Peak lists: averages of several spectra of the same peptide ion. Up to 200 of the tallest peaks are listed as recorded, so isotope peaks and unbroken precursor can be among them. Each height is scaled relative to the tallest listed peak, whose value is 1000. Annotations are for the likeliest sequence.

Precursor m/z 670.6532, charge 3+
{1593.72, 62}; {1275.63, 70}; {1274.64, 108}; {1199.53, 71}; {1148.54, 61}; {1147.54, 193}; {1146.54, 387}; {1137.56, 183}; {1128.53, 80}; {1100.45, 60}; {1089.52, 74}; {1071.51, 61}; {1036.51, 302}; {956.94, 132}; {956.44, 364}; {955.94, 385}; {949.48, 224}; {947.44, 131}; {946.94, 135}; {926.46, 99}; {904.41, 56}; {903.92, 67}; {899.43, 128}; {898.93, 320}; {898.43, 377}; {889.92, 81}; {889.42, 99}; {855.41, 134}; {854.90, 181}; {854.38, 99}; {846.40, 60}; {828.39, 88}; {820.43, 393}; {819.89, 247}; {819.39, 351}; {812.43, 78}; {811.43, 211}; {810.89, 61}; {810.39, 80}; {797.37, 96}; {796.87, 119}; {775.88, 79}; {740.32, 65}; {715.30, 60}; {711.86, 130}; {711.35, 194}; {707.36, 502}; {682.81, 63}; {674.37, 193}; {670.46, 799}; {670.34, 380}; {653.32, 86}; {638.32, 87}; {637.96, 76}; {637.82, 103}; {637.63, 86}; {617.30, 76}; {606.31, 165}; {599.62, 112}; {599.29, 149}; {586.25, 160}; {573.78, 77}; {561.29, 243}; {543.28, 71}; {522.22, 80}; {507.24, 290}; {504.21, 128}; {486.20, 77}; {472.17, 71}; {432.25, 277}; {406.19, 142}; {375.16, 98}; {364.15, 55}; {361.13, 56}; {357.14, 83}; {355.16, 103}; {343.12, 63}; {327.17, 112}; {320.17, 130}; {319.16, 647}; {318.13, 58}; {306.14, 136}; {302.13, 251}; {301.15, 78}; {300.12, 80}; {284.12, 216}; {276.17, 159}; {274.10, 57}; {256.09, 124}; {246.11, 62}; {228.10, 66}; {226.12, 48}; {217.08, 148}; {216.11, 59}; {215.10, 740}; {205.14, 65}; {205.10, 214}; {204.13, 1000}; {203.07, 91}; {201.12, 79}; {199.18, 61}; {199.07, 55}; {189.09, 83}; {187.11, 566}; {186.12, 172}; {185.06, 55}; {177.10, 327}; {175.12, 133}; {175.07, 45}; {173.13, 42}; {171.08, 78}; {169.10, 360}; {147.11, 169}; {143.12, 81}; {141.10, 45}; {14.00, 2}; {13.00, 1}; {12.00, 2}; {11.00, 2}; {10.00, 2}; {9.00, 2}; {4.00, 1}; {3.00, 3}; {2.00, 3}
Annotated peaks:
147.11  y1
204.13  y2
319.16  y3
432.25  y4
561.29  y5
674.37  y6
811.43  y7
926.46  y8
1089.52  y9
1146.54  y10
573.78  y10^2+
1274.64  y11
637.82  y11^2+
711.35  y12^2+
775.88  y13^2+
819.39  y14^2+
898.43  y16^2+
599.29  y16^3+
955.94  y17^2+
637.63  y17^3+
215.10  b2
302.13  b3
1199.53  b11
846.40  b15^2+
903.92  b16^2+
186.12  y2-18
301.15  y3-18
543.28  y5-18
1071.51  y9-18
1128.53  y10-18
810.39  y14-18^2+
889.42  y16-18^2+
946.94  y17-18^2+
284.12  b3-18
355.16  b4-18
187.11  a2
175.07  int DS-28
185.06  int DS-18
189.09  int SE-28
199.07  int SE-18
203.07  int DS
217.08  int SE
228.10  int SAS-18
246.11  int SAS
256.09  int DSA-18
274.10  int DSA
276.17  int FK
361.13  int DSAS
364.15  int SEF
205.14  y2 M+1
216.11  b2 M+1
320.17  y3 M+1
599.62  y16^3+ M+1
637.96  y17^3+ M+1
638.32  y11^2+ M+1
711.86  y12^2+ M+1
810.89  y14-18^2+ M+1
812.43  y7 M+1
819.89  y14^2+ M+1
889.92  y16-18^2+ M+1
898.93  y16^2+ M+1
899.43  y16^2+ M+2
904.41  b16^2+ M+1
947.44  y17-18^2+ M+1
956.44  y17^2+ M+1
956.94  y17^2+ M+2
1147.54  y10 M+1
1148.54  y10 M+2
1275.63  y11 M+1
Best candidate: VDSASEFKGYDHLELN(deam)GK
Confidence: almost certain
Also possible: none in contention
Taxon: Escherichia coli
Order taken from the database: none

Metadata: The sample comes from Escherichia coli. Fragmentation type: HCD.